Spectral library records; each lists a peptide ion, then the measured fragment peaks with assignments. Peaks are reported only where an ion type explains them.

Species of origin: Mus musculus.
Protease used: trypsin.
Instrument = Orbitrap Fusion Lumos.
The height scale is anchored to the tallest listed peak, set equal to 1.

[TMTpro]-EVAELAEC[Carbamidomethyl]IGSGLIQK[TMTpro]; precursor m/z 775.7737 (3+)
BEGIN PEAKS
102.055 0.066 <imm E>
185.129 0.027 <internal LA>
201.088 0.104 <internal AE>
242.151 0.019 <internal IQ>
246.128 0.089 <internal C[Carbamidomethyl]I-28>
258.146 0.033 <internal IGS>
272.072 0.019 <internal EC[Carbamidomethyl]-18>
274.123 0.030 <internal C[Carbamidomethyl]I>
281.682 0.021 <y2-17(2+)>
290.082 0.031 <internal EC[Carbamidomethyl]>
290.195 0.018 <y2(2+)>
305.216 0.062 <tag ion>
314.172 0.029 <internal AEL>
315.168 0.044 <internal IGSG>
331.144 0.030 <internal C[Carbamidomethyl]IG>
361.120 0.021 <internal AEC[Carbamidomethyl]>
434.257 0.120 <b1>
451.322 0.369 <y1>
505.327 0.019 <a2>
533.329 0.130 <b2>
561.369 0.064 <y2-18>
562.355 0.166 <y2-17>
579.381 0.439 <y2>
604.365 0.183 <b3>
692.464 0.268 <y3>
705.412 0.048 <a4>
733.408 1.000 <b4>
805.551 0.050 <y4>
818.493 0.032 <a5>
846.493 0.431 <b5>
862.569 0.079 <y5>
917.529 0.282 <b6>
949.604 0.039 <y6>
1006.625 0.101 <y7>
1046.573 0.300 <b7>
1178.606 0.028 <a8>
1206.606 0.075 <b8>
END PEAKS
Certainty: almost certain